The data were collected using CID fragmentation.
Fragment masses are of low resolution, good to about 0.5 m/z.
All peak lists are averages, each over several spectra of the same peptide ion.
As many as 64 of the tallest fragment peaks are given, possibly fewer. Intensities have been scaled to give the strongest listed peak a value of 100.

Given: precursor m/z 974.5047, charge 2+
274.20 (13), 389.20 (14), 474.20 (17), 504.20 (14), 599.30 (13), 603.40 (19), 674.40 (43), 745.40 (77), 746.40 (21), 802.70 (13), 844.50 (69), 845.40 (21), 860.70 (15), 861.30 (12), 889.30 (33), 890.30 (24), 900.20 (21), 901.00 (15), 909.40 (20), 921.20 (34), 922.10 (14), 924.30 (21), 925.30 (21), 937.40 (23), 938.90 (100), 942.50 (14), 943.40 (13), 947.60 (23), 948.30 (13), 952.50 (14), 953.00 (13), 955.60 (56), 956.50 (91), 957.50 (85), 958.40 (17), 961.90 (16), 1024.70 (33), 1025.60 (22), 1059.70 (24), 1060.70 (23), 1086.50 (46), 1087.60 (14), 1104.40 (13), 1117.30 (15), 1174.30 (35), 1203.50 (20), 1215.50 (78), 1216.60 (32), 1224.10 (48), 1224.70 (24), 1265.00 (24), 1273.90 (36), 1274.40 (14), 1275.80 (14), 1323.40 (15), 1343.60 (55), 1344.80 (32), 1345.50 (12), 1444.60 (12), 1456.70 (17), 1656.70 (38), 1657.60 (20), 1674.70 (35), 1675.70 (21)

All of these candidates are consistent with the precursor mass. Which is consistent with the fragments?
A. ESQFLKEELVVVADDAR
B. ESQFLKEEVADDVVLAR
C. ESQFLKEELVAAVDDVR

C = ESQFLKEELVAAVDDVR. Matches (b and y ions) = 10 for A, 7 for B and 19 for C.

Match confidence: 99%
Marked peaks: y2 (274.20), y3 (389.20), b4-H2O (474.20), y4 (504.20), y5 (603.40), y6 (674.40), y7 (745.40), y7 isotope (746.40), y14^2+ (802.70), y8 (844.50), y9 (957.50), y9 isotope (958.40), y10 (1086.50), y10 isotope (1087.60), b9 (1104.40), b10 (1203.50), y11 (1215.50), y11 isotope (1216.60), b11 (1274.40), y12 (1343.60), b12 (1345.50), b13 (1444.60), y13 (1456.70), b15-H2O (1656.70), b15-H2O isotope (1657.60), b15 (1674.70), b15 isotope (1675.70)